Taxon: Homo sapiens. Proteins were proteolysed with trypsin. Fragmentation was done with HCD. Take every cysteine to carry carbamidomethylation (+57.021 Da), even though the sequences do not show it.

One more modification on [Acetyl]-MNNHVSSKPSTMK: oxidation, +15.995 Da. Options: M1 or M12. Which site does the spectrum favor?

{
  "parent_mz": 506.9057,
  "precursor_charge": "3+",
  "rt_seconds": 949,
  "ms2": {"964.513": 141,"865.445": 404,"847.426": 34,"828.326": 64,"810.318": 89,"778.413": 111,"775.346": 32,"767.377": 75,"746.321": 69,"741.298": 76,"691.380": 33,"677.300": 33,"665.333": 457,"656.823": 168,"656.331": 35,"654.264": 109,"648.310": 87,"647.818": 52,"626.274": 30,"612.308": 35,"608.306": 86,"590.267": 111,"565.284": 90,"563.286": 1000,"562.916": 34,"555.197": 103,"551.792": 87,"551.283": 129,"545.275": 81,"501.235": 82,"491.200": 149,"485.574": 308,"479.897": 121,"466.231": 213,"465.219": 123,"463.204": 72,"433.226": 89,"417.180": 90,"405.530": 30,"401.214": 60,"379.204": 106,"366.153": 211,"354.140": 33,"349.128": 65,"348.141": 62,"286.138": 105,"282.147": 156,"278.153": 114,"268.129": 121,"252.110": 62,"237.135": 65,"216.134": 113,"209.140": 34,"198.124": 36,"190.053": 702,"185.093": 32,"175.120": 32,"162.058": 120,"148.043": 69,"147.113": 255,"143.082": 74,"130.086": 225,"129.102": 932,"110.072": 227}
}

The residue carrying it is M1: [Acetyl]-M[Oxidation]NNHVSSKPSTMK. The evidence from b1 at 190.053, y5 at 563.286 and y12^2 at 665.333 fits M1 and not M12.

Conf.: 99%
Labelled peaks: 110.072 = imm H, 129.102 = y1-H2O, 130.086 = y1-NH3, 147.113 = y1, 162.058 = a1, 185.093 = internal-PS, 190.053 = b1, 198.124 = internal-SK-H2O, 209.140 = internal-HV-CO, 216.134 = internal-SK, 237.135 = internal-HV, 252.110 = internal-NH, 268.129 = internal-PST-H2O, 278.153 = y2, 282.147 = y5^2, 286.138 = internal-PST, 354.140 = b3-CH4SO, 366.153 = internal-NNH, 379.204 = y3, 417.180 = internal-PSTM, 433.226 = y8^2, 465.219 = internal-NNHV, 466.231 = y4, 485.574 = p-CH4SO^3, 491.200 = b4-CH4SO, 501.235 = p-NH3^3, 545.275 = y5-H2O, 555.197 = b4, 563.286 = y5, 590.267 = b5-CH4SO, 608.306 = y11^2, 626.274 = a5, 654.264 = b5, 656.331 = y12-H2O^2, 656.823 = y12-NH3^2, 665.333 = y12^2, 677.300 = b6-CH4SO, 691.380 = y6, 741.298 = b6, 778.413 = y7, 810.318 = b7-H2O, 828.326 = b7, 865.445 = y8, 964.513 = y9